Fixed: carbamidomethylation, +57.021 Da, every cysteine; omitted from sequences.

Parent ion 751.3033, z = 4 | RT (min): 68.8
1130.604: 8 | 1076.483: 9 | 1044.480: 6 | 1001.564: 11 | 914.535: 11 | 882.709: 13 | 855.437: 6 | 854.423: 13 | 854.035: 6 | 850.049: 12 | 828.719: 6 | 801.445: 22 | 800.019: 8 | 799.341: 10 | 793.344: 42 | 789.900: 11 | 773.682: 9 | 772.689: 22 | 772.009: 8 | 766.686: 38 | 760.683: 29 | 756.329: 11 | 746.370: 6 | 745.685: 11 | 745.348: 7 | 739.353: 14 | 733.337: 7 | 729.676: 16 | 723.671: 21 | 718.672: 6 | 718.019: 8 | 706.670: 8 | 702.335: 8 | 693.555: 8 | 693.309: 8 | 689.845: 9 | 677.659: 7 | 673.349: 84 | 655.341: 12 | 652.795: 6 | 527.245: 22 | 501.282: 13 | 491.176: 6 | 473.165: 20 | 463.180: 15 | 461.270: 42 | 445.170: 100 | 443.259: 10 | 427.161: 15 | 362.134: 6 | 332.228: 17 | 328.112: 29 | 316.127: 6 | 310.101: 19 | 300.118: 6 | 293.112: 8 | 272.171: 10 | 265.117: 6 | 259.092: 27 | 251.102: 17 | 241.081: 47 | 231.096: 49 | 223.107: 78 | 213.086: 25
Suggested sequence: EESYES[Phospho]S[Phospho]GEHESLTM[Oxidation]ESLKPDEGKK
Match probability: 0.40
Could also be: EES[Phospho]YES[Phospho]SGEHESLTM[Oxidation]ESLKPDEGKK - 0.30; EES[Phospho]YESS[Phospho]GEHESLTM[Oxidation]ESLKPDEGKK - 0.25
Measured neutral mass: 3001.184 Da
Identified fragments (best match): 231.096 (a2); 241.081 (b2-18); 259.092 (b2); 328.112 (b3-18); 332.228 (y3); 443.259 (y4-18); 461.270 (y4); 491.176 (b4-18); 501.282 (y9^2+); 527.245 (int PDEGK); 655.341 (y6-18); 673.349 (y6); 677.659 (y18^3+); 689.845 (y12^2+); 789.900 (y14^2+); 801.445 (y7); 854.423 (y15^2+); 914.535 (y8); 1001.564 (y9); 1130.604 (y10)

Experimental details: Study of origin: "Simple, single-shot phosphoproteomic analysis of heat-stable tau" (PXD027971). Organisms in this study: Macaca mulatta and Rattus norvegicus. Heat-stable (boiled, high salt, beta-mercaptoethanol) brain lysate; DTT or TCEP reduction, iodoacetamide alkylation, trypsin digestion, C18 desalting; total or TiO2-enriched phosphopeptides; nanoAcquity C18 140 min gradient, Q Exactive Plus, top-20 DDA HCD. Proteolytic enzyme: trypsin.